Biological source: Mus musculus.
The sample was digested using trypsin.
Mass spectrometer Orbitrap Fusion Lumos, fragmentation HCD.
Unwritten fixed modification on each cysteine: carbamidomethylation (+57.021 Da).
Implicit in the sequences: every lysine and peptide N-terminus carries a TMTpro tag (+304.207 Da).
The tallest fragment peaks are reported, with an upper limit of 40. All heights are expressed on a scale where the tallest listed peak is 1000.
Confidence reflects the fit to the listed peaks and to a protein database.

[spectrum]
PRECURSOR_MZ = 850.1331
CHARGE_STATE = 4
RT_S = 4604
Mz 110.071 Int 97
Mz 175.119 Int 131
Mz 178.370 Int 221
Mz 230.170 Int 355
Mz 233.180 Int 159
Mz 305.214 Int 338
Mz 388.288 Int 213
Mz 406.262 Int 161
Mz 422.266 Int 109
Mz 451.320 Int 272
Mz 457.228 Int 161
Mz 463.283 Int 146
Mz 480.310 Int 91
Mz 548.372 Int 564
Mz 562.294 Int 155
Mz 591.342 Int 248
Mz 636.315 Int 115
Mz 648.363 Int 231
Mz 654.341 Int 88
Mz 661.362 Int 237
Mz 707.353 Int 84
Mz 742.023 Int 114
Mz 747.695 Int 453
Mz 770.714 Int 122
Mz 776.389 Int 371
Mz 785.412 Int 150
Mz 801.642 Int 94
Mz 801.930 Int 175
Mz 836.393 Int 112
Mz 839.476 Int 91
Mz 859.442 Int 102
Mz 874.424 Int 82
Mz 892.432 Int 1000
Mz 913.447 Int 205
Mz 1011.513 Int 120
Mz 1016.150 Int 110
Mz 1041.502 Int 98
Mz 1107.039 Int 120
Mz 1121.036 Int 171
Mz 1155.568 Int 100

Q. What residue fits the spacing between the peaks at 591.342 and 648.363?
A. The peaks are 57.021 apart, matching glycine (G) with residue mass 57.021.

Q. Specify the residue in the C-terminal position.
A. It is arginine (R).

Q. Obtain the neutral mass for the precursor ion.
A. It is 3396.503 Da, since (m/z − 1.00728) × 4 gives that value.

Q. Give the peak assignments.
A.
892.432 b6
776.389 y7
305.214 tag ion
591.342 b3
661.362 y6
648.363 b4
913.447 y8
801.930 y11(2+)
457.228 y8(2+)
406.262 b1
562.294 y5
463.283 b2
175.119 y1
859.442 y12(2+)
1041.502 y9
110.071 H immonium
874.424 b6-18

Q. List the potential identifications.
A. TGQGEDPS(+79.97)S(+79.97)DELDKEQHDVTNATR
Probability correct: 0.99